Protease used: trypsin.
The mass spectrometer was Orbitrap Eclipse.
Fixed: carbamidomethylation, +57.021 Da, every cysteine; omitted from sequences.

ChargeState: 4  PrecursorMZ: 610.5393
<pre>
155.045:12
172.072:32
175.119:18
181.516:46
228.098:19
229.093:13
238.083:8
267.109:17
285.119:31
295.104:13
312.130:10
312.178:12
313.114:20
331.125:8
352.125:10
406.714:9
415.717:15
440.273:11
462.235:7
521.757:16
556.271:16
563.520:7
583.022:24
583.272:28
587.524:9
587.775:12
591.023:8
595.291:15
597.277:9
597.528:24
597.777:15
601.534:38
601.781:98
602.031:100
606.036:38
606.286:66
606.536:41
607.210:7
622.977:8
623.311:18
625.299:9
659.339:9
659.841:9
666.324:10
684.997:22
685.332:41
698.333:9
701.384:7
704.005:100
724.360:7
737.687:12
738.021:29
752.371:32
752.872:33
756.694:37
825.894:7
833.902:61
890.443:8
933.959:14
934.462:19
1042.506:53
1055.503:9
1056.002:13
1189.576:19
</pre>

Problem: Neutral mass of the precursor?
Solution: The m/z less the proton mass (1.00728), all multiplied by 4, is 2438.128 Da.

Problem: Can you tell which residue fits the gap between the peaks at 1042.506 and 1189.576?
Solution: The spacing of 147.070 matches phenylalanine (F), whose residue mass is 147.068.

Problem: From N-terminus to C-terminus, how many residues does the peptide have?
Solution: 22 residues in total.

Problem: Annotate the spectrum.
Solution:
  175.119 y1
  312.178 y2
  440.273 y3
  701.384 y5
  415.717 y6++
  1042.506 y8
  521.757 y8++
  1189.576 y9
  595.291 y9++
  659.339 y10++
  752.371 y12++
  833.902 y13++
  556.271 y13+++
  890.443 y14++
  933.959 y15++
  622.977 y15+++
  684.997 y17+++
  1055.503 y18++
  704.005 y18+++
  737.687 y19+++
  756.694 y20+++
  172.072 b2
  229.093 b3
  406.714 y6-H2O++
  155.045 b2-NH3
  312.130 b4-H2O
  313.114 b4-NH3
  606.036 precursor-H2O++++
  606.286 precursor-NH3++++
  331.125 internal GGES
  462.235 internal GEKF
  606.536 precursor-NH3++++ 13C
  659.841 y10++ 13C
  685.332 y17+++ 13C
  738.021 y19+++ 13C
  752.872 y12++ 13C
  934.462 y15++ 13C
  1056.002 y18++ 13C

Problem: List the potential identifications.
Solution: GNGTGGESIYGEKFPDENFKHR
Estimated confidence: 0.99

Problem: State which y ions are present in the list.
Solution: y1, y2, y3, y5, y6, y8, y9, y10, y12, y13, y14, y15, y17, y18, y19 and y20.

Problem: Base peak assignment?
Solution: mz=704.005; ion=y18+++; description=the last 18 residues (GGESIYGEKFPDENFKHR), charge 3+

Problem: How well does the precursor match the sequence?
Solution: That is an error of +1.2 ppm, since the calculated m/z is 610.5386.